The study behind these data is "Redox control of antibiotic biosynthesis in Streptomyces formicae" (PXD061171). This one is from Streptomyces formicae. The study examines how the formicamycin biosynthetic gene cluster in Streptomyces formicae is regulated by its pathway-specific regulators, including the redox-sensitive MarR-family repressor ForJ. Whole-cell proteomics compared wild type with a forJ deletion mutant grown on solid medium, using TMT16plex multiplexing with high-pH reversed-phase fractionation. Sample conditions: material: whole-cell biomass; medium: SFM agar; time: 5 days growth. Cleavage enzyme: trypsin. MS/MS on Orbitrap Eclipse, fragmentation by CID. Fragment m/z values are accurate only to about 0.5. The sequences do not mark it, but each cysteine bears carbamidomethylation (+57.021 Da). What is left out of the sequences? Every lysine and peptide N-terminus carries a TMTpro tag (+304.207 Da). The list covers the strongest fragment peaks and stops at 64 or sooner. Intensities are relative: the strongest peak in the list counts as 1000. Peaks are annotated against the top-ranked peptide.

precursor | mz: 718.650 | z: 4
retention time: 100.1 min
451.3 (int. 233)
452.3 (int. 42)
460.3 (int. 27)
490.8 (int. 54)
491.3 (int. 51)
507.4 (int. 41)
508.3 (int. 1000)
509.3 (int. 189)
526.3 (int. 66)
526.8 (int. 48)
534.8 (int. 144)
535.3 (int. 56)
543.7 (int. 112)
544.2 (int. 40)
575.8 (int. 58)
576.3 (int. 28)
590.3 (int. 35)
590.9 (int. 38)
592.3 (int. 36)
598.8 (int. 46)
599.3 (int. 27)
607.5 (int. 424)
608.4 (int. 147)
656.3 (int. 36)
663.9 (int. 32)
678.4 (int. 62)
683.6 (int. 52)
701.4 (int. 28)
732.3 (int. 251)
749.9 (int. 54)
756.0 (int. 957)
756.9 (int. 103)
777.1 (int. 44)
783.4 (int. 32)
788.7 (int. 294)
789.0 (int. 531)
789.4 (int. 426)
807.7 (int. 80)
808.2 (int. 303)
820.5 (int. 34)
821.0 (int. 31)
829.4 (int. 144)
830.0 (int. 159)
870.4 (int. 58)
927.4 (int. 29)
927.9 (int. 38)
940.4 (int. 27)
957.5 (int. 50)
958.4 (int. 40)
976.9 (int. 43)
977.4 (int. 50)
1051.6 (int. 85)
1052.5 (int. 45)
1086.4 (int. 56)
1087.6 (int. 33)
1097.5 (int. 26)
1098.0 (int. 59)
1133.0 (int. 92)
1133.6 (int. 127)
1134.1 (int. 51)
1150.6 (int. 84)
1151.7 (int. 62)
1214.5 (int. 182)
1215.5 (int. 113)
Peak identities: 451.3: y1, 452.3: y1 iso1, 460.3: y6(2+), 508.3: y2, 509.3: y2 iso1, 543.7: b6(2+), 592.3: b2, 607.5: y3, 608.4: y3 iso1, 678.4: y4, 756.0: b10(2+) or b17(3+), 829.4: y13(2+), 870.4: b4, 927.4: b13(2+), 957.5: b5, 1086.4: b6, 1087.6: b6 iso1, 1133.6: b17(2+), 1214.5: b7, 1215.5: b7 iso1
Likeliest peptide: WTYDSEQPLSTQLVQLAVGK (0.99)
Modifications: only the fixed ones
Chemical formula: C118[13C]14H209N27[15N]4O39
Explained intensity: 51%
Bond coverage: 11 of 19
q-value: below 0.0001
Source protein: Aminopeptidase N (KY5_1178, A0A291Q3X4)
Position in protein: 225-244
Observed mass: 2870.571 Da
Residues the ladder does not order: W1-T2, Y3-D4, P8-L13, Q15-L16